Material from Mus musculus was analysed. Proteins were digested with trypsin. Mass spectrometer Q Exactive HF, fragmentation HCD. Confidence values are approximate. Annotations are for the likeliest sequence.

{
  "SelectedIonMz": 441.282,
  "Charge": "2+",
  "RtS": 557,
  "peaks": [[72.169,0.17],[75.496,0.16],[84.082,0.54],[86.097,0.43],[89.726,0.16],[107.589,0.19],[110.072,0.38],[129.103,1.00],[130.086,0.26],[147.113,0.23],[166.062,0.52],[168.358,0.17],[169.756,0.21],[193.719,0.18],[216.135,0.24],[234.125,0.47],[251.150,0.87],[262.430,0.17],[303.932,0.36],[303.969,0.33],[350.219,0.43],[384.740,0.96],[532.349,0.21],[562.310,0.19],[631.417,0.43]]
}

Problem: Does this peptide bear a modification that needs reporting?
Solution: No modification to report.

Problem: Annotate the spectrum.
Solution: y1 +K at 147.113; y5 at 532.349; y6 +V at 631.417; y7++ +H at 384.740; b2 +IH at 251.150; b3 +V at 350.219; y1-H2O at 129.103; y1-NH3 at 130.086; internal SK at 216.135; K-NH3 immonium at 84.082; L/I immonium at 86.097; H immonium at 110.072

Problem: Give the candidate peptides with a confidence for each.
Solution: IHVAVSKK
Estimated confidence: very high, 98%

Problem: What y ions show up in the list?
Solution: y1, y5, y6 and y7.